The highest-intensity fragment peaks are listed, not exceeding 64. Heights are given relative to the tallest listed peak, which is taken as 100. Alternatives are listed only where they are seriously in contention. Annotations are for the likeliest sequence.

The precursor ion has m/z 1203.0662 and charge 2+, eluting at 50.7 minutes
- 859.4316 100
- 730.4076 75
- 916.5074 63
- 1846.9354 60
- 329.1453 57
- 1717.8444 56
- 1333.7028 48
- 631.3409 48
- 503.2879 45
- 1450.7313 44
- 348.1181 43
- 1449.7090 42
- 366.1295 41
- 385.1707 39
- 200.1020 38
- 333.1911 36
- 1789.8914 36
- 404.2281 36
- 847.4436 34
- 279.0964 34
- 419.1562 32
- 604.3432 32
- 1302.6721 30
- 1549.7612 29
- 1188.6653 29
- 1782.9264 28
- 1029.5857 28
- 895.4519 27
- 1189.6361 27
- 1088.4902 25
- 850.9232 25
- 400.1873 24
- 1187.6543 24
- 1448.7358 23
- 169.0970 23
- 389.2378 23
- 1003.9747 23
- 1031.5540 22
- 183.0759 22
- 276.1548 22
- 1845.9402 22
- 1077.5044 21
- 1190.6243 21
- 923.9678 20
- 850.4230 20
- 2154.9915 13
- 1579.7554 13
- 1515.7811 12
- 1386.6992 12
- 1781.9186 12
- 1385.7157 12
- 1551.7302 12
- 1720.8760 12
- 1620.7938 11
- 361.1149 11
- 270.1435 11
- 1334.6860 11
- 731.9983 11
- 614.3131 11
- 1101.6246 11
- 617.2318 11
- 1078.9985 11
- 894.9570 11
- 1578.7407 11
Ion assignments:
183.08  b2-NH3
200.10  b2
276.15  y2
329.15  b3
361.11  internal EAC[+57.0215]
389.24  y3
400.19  b4
503.29  y4
614.31  y5-NH3
617.23  b6
631.34  y5
730.41  y6
894.96  y16++
916.51  y8
1029.59  y9
1187.65  y11
1188.67  y11 13C
1302.67  y12
1385.72  y13-CH4SO
1449.71  y13
1578.74  y14
1579.76  y14 13C
1781.92  y17-CH4SO
1845.94  y17
Best match: AQEAC[+57.0215]GPLEM[+15.9949]DSALSVVQNLEK
Probability: 99%
PTMs: carbamidomethylation on C5 and oxidation on M10
Calculated monoisotopic mass: 2404.1250 Da
Error: -3.0 ppm
Intensity explained: 37%
Organism: Homo sapiens
Observed mass: 2404.118 Da

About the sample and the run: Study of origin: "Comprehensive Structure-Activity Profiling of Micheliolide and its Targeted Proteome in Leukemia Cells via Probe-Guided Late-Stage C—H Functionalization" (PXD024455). Derived from Homo sapiens. Experimental condition: strain: M9-ENL1; material: cell lysate; extract: neutravidin pull-down with biotinylated micheliolide probe. Digested with trypsin. Fragmentation: HCD; instrument: Q Exactive Plus.